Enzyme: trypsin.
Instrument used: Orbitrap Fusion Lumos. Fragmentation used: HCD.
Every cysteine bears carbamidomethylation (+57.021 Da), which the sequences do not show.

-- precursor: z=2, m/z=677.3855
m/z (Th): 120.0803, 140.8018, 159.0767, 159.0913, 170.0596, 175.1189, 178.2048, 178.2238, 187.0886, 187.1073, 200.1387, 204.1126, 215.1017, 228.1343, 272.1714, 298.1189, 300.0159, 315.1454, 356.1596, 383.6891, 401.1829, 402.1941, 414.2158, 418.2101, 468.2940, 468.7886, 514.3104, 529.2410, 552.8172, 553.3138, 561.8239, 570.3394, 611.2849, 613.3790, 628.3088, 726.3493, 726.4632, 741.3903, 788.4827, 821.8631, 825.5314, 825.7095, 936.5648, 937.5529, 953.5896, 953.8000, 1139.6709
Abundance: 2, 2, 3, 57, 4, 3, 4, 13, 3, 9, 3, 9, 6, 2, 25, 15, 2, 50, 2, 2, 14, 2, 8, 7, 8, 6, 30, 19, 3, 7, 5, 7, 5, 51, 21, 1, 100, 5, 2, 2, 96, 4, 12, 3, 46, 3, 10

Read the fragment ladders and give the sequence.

Converting the precursor at m/z 677.3855 (2+) to neutral mass gives 1352.756 Da.

For the y series, read from the C-terminus and start from water plus a proton (19.018):
y1 175.1189: +156.1011 = R
y2 272.1714: +97.0525 = P
y(n) 514.3104: +242.1390 = perhaps E + L/I, or K + N (order unknown)
y(n) 613.3790: +99.0686 = V
y(n) 726.4632: +113.0842 = L/I
y(n) 825.5314: +99.0682 = V
y(n) 953.5896: +128.0582 = Q
y(n) 1139.6709: +186.0813 = W
Last y -> MH+ (whole peptide): 214.09 = perhaps D + V (order unknown)

Starting from a proton (1.007), the b series reads from the N-terminus:
b2 215.1017: +214.0944 = perhaps D + V (order unknown)
b3 401.1829: +186.0812 = W
b4 529.2410: +128.0581 = Q
b5 628.3088: +99.0678 = V
b6 741.3903: +113.0815 = L/I

Reading, N- to C-terminus: [gap 214.0944]WQVLV[gap 242.1390]PR (unresolved stretches are given as masses). Leu and Ile weigh the same, so both are written L.

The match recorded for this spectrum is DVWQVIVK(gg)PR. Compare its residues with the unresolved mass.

- DV: calculated 214.095, observed 214.0944
- K(gg): calculated 242.138, observed 242.1390
Calculated mass 1352.756 Da; observed 1352.756 Da.

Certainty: 99%
Peaks accounted for: 159.0913 -> imm(W) | 175.1189 -> y1 | 187.1073 -> a2 | 200.1387 -> internal QV-28 | 215.1017 -> b2 | 228.1343 -> internal QV | 272.1714 -> y2 | 315.1454 -> internal WQ | 401.1829 -> b3 | 414.2158 -> internal VWQ | 468.7886 -> y7-17(2+) | 514.3104 -> y3 | 529.2410 -> b4 | 561.8239 -> y8-17(2+) | 570.3394 -> y8(2+) | 611.2849 -> b5-17 | 613.3790 -> y4 | 628.3088 -> b5 | 726.4632 -> y5 | 741.3903 -> b6 | 825.5314 -> y6 | 936.5648 -> y7-17 | 953.5896 -> y7 | 1139.6709 -> y8